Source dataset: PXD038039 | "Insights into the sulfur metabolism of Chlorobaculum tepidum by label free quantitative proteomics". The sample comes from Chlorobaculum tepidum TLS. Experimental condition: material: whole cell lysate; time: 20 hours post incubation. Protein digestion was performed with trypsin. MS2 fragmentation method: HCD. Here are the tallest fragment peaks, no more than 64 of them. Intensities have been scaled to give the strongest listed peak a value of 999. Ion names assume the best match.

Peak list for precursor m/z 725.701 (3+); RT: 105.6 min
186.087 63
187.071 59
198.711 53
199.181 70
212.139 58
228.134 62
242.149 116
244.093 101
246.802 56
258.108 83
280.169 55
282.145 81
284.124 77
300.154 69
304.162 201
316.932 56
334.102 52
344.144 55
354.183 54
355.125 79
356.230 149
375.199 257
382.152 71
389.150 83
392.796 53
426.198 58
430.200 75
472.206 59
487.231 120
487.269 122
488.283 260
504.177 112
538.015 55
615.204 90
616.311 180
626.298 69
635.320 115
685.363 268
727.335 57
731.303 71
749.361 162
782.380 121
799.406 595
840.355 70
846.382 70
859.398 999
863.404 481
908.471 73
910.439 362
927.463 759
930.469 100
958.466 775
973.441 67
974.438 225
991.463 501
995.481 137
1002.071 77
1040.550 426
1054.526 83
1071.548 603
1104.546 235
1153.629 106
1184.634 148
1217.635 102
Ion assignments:
228.134	int(VQ)
242.149	int(LQ)
244.093	int(QD)
258.108	int(EQ)
304.162	y2
356.230	b3
375.199	y3
389.150	int(QME)
430.200	b7^2
472.206	int(EQDV)
487.231	y8-H2O^2
487.269	b4
488.283	y4
504.177	int(MEQD)
616.311	b5
635.320	y5
685.363	y6-CH4SO
749.361	y6
799.406	y7-CH4SO
846.382	y7-NH3
859.398	b7
863.404	y7
910.439	y15^2
927.463	b16-H2O^2
930.469	a8
958.466	b8
974.438	y8-NH3
991.463	y8
1040.550	y9-CH4SO
1054.526	b9-NH3
1071.548	b9
1104.546	y9
1153.629	y10-CH4SO
1184.634	b10
1217.635	y10
Candidates, best first:
* KVQMEQDVLLQNNM[Oxidation]LAER	near certain
Modifications: oxidation on M14 | Explained intensity: 82% | Bond coverage: 13 of 17 | Taxon: Chlorobaculum tepidum | Neutral mass: 2174.081 Da